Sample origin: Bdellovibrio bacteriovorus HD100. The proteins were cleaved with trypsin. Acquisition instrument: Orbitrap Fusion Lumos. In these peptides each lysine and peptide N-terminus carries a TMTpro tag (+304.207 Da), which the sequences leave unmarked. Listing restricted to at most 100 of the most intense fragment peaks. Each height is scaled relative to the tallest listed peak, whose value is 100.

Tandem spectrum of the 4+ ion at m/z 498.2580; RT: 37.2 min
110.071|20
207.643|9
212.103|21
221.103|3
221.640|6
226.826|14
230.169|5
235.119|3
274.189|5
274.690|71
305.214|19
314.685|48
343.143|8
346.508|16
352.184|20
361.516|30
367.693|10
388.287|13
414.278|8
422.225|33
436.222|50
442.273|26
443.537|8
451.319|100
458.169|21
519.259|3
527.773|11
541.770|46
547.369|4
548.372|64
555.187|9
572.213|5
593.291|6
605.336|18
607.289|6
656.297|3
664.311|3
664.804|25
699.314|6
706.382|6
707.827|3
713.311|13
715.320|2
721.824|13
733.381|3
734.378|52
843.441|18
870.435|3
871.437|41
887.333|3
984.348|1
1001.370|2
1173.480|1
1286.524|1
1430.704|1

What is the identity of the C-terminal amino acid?
Residue: lysine (K).

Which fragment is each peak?
y1 451.32
y2 548.37
y2++ 274.69
b1 442.27
b1++ 221.64
b2 605.34
b3 734.38
b3++ 367.69
b4 871.44
b4++ 436.22
b6++ 541.77
b6+++ 361.52
b7++ 607.29
b8++ 664.80
b8+++ 443.54
b9++ 721.82
b8-NH3++ 656.30
b9-NH3++ 713.31
a1 414.28
a3 706.38
a4 843.44
int PN 212.10
int HP 235.12
int PNM 343.14
int PNMD 458.17
int PNMDN 572.21
imm H 110.07
whole tag 305.21

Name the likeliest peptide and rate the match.
  HYEHPNMDNPK | 99%

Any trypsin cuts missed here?
No missed cleavages.

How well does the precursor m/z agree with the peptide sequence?
Calculated m/z: 498.2579; error: +0.3 ppm.

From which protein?
2-oxoadipate dioxygenase/decarboxylase (Bd2420, Q6MKH3), residues 82 to 92.

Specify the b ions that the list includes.
b1, b2, b3, b4, b6, b7, b8 and b9.